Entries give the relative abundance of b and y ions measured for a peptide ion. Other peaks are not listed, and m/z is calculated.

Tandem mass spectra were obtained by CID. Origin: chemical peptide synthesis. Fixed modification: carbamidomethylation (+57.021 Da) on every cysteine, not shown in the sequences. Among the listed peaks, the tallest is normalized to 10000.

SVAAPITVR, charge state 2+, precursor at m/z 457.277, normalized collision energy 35
175.119, 64 = y1+
187.108, 3201 = b2+
244.663, 2 = y4++
258.145, 2290 = b3+
274.187, 84 = y2+
293.190, 963 = y5++
328.708, 46 = y6++
329.182, 3713 = b4+
364.227, 497 = y7++
375.235, 182 = y3+
413.761, 76 = y8++
426.235, 81 = b5+
488.319, 94 = y4+
539.319, 81 = b6+
585.372, 7974 = y5+
640.366, 61 = b7+
656.409, 1569 = y6+
727.446, 10000 = y7+
739.435, 37 = b8+
826.515, 1 = y8+

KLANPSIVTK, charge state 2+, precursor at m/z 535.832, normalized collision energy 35
242.186, 729 = b2+
248.160, 1982 = y2+
274.176, 5 = y5++
306.179, 13 = b6++
313.223, 505 = b3+
322.703, 139 = y6++
347.229, 1089 = y3+
362.721, 123 = b7++
379.724, 186 = y7++
412.255, 183 = b8++
415.243, 18 = y8++
427.266, 446 = b4+
460.313, 288 = y4+
462.779, 571 = b9++
471.785, 227 = y9++
524.319, 74 = b5+
547.345, 283 = y5+
611.351, 189 = b6+
644.398, 6333 = y6+
724.435, 1805 = b7+
758.441, 3032 = y7+
823.504, 3921 = b8+
829.478, 10000 = y8+
924.551, 2003 = b9+
942.562, 6846 = y9+

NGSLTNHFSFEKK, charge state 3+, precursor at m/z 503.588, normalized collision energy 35
147.113, 335 = y1+
172.072, 1035 = b2+
259.104, 803 = b3+
275.208, 1753 = y2+
276.163, 510 = y4++
319.679, 87 = y5++
362.672, 363 = b7++
372.188, 1158 = b4+
393.213, 2195 = y6++
404.250, 425 = y3+
436.206, 345 = b8++
461.743, 2402 = y7++
473.235, 1259 = b5+
518.764, 3130 = y8++
551.319, 556 = y4+
569.288, 5674 = y9++
587.278, 423 = b6+
617.778, 1951 = b11++
625.830, 7881 = y10++
638.351, 937 = y5+
669.346, 10000 = y11++
681.826, 691 = b12++
697.857, 7798 = y12++
724.337, 186 = b7+
785.419, 439 = y6+
871.406, 55 = b8+
922.478, 43 = y7+
958.438, 21 = b9+
1036.521, 47 = y8+
1105.506, 67 = b10+
1137.569, 23 = y9+
1234.549, 59 = b11+
1250.653, 16 = y10+

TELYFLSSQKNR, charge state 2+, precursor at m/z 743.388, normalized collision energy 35
231.098, 1772 = b2+
289.162, 814 = y2+
344.182, 2068 = b3+
360.193, 316 = y6++
416.735, 415 = y7++
417.257, 1075 = y3+
490.270, 1178 = y8++
507.245, 1107 = b4+
545.315, 1011 = y4+
571.801, 3308 = y9++
599.311, 71 = b10++
628.343, 9194 = y10++
632.347, 3708 = y5+
654.313, 1031 = b5+
656.333, 93 = b11++
692.865, 645 = y11++
719.379, 10000 = y6+
767.397, 606 = b6+
832.464, 7397 = y7+
854.429, 347 = b7+
941.461, 225 = b8+
979.532, 9346 = y8+
1069.520, 340 = b9+
1142.595, 2800 = y9+
1197.615, 184 = b10+
1255.679, 1219 = y10+
1311.658, 499 = b11+

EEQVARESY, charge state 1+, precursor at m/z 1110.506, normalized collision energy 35
387.151, 443 = b3+
398.156, 71 = y3+
486.219, 285 = b4+
554.257, 495 = y4+
557.257, 522 = b5+
625.294, 746 = y5+
713.358, 2913 = b6+
724.362, 789 = y6+
842.400, 2303 = b7+
852.421, 9941 = y7+
929.432, 3354 = b8+
981.464, 10000 = y8+

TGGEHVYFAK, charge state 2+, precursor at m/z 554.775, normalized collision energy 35
159.076, 176 = b2+
216.098, 746 = b3+
218.150, 1653 = y2+
291.138, 5 = b6++
314.179, 7 = y5++
345.140, 1137 = b4+
365.218, 3389 = y3+
372.669, 54 = b7++
382.708, 3298 = y6++
446.203, 210 = b8++
447.229, 784 = y7++
475.740, 7358 = y8++
481.722, 341 = b9++
482.199, 2905 = b5+
504.251, 9976 = y9++
528.282, 10000 = y4+
581.268, 5479 = b6+
627.350, 5791 = y5+
744.331, 3845 = b7+
764.409, 9077 = y6+
891.400, 4548 = b8+
893.452, 1047 = y7+
950.473, 1718 = y8+
962.437, 7666 = b9+
1007.495, 593 = y9+

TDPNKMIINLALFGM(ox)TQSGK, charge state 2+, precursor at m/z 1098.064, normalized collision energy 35
419.225, 124 = y4+
520.273, 238 = y5+
528.263, 8 = y10++
556.273, 185 = b5+
584.805, 360 = y11++
606.326, 63 = b11++
641.827, 50 = y12++
662.868, 60 = b12++
667.308, 123 = y6+
687.313, 324 = b6+
698.369, 91 = y13++
724.329, 895 = y7+
736.403, 71 = b13++
800.397, 583 = b7+
820.431, 94 = y15++
838.431, 228 = b15++
871.398, 1128 = y8+
884.478, 289 = y16++
913.481, 715 = b8+
941.500, 388 = y17++
984.482, 1145 = y9+
990.026, 10000 = y18++
996.500, 138 = b18++
1025.011, 233 = b19++
1027.524, 207 = b9+
1047.540, 197 = y19++
1055.519, 1729 = y10+
1140.608, 494 = b10+
1168.603, 568 = y11+
1211.645, 316 = b11+
1282.646, 1376 = y12+
1324.729, 829 = b12+
1395.730, 1072 = y13+
1471.798, 742 = b13+
1508.814, 756 = y14+
1528.819, 174 = b14+
1639.855, 753 = y15+
1675.855, 120 = b15+
1767.950, 47 = y16+
1776.902, 79 = b16+
1881.993, 35 = y17+
1904.961, 138 = b17+
1991.993, 39 = b18+

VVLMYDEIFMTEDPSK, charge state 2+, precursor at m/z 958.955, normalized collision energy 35
312.228, 983 = b3+
331.198, 7041 = y3+
443.269, 1154 = b4+
446.225, 4722 = y4+
477.715, 24 = y8++
575.267, 2910 = y5+
598.779, 221 = y10++
606.332, 1967 = b5+
656.292, 359 = y11++
676.315, 10000 = y6+
721.359, 1406 = b6+
737.824, 545 = y12++
803.344, 1058 = y13++
807.355, 9072 = y7+
850.401, 3838 = b7+
859.886, 6338 = y14++
909.420, 423 = y15++
954.424, 132 = y8+
963.486, 314 = b8+
1067.508, 3850 = y9+
1110.554, 6118 = b9+
1196.550, 3406 = y10+
1241.594, 4236 = b10+
1311.577, 5801 = y11+
1342.642, 2174 = b11+
1471.685, 1719 = b12+
1474.641, 6533 = y12+
1586.712, 2369 = b13+
1605.681, 2465 = y13+
1718.765, 1548 = y14+
1770.797, 216 = b15+

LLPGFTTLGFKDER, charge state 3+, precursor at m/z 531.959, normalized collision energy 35
175.119, 63 = y1+
210.098, 6 = y3++
227.175, 10000 = b2+
274.145, 33 = y4++
304.162, 1860 = y2+
324.228, 101 = b3+
347.680, 24 = y5++
376.190, 53 = y6++
381.250, 70 = b4+
419.188, 63 = y3+
432.732, 6 = y7++
588.345, 15 = b11++
607.314, 451 = y10++
629.366, 35 = b6+
635.825, 1091 = y11++
645.858, 925 = b12++
694.352, 14 = y5+
710.380, 61 = b13++
730.413, 27 = b7+
740.893, 308 = y13++
751.373, 22 = y6+
843.497, 18 = b8+
864.457, 18 = y7+
900.519, 8 = b9+
965.505, 8 = y8+
1047.587, 14 = b10+
1066.553, 64 = y9+

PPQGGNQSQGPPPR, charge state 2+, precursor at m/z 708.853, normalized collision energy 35
272.172, 294 = y2+
323.171, 330 = b3+
369.224, 456 = y3+
380.193, 177 = b4+
437.214, 182 = b5+
466.277, 1801 = y4+
519.260, 67 = y10++
523.299, 2365 = y5+
547.771, 219 = y11++
551.257, 278 = b6+
611.800, 652 = y12++
651.357, 2358 = y6+
660.326, 10000 = y13++
679.316, 359 = b7+
738.389, 1580 = y7+
766.348, 125 = b8+
866.448, 853 = y8+
894.406, 396 = b9+
951.428, 380 = b10+
980.491, 453 = y9+
1037.512, 748 = y10+
1048.481, 215 = b11+
1094.534, 3799 = y11+
1145.533, 48 = b12+
1222.592, 936 = y12+
1242.586, 50 = b13+
1319.645, 459 = y13+

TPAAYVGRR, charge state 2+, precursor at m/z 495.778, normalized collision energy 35
175.119, 1094 = y1+
199.108, 290 = b2+
244.159, 268 = y4++
270.145, 350 = b3+
325.690, 217 = y5++
331.220, 162 = y2+
341.182, 407 = b4+
361.209, 261 = y6++
388.242, 897 = y3+
396.727, 1440 = y7++
445.254, 2089 = y8++
487.310, 10000 = y4+
504.245, 269 = b5+
603.314, 811 = b6+
650.373, 714 = y5+
660.335, 302 = b7+
721.410, 349 = y6+
792.448, 212 = y7+
816.436, 1459 = b8+
889.500, 13 = y8+

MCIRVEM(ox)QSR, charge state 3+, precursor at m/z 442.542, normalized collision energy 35
175.119, 93 = y1+
262.151, 54 = y2+
269.126, 37 = y4++
281.135, 122 = b4++
292.078, 1102 = b2+
330.670, 59 = b5++
333.647, 60 = y5++
383.182, 42 = y6++
390.210, 187 = y3+
395.191, 224 = b6++
405.162, 226 = b3+
461.232, 947 = y7++
468.709, 90 = b7++
517.774, 5884 = y8++
532.738, 74 = b8++
537.245, 257 = y4+
561.264, 69 = b4+
576.254, 48 = b9++
597.790, 10000 = y9++
660.332, 26 = b5+
666.288, 79 = y5+
765.356, 46 = y6+
789.375, 27 = b6+
936.410, 4 = b7+

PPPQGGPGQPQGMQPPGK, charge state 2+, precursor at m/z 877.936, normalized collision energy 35
292.166, 41 = b3+
301.187, 1148 = y3+
398.240, 8486 = y4+
420.224, 510 = b4+
470.239, 102 = y9++
477.246, 398 = b5+
526.298, 538 = y5+
534.267, 366 = b6+
534.269, 366 = y10++
631.320, 65 = b7+
657.339, 190 = y6+
668.327, 247 = y14++
688.341, 438 = b8+
714.360, 1247 = y7+
732.357, 204 = y15++
780.883, 6919 = y16++
816.400, 4551 = b9+
829.409, 9814 = y17++
842.419, 601 = y8+
913.453, 81 = b10+
939.472, 4863 = y9+
1041.511, 1085 = b11+
1067.530, 226 = y10+
1098.533, 286 = b12+
1124.552, 33 = y11+
1221.604, 1065 = y12+
1229.573, 1534 = b13+
1278.626, 453 = y13+
1335.647, 898 = y14+
1357.632, 10000 = b14+
1454.685, 69 = b15+
1463.706, 40 = y15+
1560.759, 1115 = y16+
1608.759, 80 = b17+
1657.812, 72 = y17+